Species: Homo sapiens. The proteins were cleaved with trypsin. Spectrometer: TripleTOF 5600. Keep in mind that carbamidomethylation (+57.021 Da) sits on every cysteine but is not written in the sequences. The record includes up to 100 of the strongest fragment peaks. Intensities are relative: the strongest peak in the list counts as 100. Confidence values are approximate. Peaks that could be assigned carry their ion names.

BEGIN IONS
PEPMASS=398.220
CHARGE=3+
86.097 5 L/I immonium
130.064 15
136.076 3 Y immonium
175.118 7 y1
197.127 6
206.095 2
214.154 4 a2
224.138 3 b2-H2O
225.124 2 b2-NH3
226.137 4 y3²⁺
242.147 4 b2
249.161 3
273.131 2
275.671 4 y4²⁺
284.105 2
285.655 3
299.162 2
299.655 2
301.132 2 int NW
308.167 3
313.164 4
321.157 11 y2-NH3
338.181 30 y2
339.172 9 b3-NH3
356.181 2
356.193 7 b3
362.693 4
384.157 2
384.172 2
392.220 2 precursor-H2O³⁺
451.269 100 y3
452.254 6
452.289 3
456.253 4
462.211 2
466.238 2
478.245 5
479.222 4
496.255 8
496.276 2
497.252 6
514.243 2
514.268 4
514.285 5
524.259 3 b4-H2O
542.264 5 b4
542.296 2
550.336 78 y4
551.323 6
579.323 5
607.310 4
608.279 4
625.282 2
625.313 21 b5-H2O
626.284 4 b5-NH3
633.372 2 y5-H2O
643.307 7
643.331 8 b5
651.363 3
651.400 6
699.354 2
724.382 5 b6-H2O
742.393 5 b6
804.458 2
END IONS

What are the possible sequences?
QINWTVLYR (0.99)

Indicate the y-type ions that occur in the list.
y1, y2, y3 and y4.